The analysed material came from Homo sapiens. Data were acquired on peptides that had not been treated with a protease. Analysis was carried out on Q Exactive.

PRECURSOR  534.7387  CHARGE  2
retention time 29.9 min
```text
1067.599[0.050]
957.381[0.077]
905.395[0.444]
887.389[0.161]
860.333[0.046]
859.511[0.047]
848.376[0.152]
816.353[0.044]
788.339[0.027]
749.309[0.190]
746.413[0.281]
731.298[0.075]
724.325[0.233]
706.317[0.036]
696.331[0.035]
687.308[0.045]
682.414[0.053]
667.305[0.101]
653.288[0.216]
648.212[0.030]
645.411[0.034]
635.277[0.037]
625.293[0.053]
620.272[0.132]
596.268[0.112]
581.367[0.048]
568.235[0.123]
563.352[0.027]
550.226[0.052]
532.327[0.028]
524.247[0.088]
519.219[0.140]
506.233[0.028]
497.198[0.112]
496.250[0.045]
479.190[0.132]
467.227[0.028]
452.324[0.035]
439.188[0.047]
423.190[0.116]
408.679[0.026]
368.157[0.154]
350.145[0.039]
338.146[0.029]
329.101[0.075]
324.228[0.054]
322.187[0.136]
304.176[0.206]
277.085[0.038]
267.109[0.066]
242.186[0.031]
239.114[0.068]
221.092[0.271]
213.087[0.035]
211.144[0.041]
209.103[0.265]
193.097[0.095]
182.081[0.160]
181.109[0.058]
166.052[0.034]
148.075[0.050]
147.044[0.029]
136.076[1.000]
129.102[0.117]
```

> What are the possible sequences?
YGVETHEAY [0.99]

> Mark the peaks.
136.076: imm Y
182.081: y1
193.097: a2
221.092: b2
239.114: int TH
267.109: int HE
338.146: int HEA
350.145: int ETH-H2O
368.157: int ETH
408.679: b7^2
467.227: int VETH
497.198: int ETHE
519.219: y4
620.272: y5
687.308: b6
731.298: y6-H2O
749.309: y6
816.353: b7
848.376: y7
887.389: b8
905.395: y8

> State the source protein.
Ribosyldihydronicotinamide dehydrogenase [quinone] (NQO2, P16083), residues 68 to 76.

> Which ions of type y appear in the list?
y1, y4, y5, y6, y7 and y8.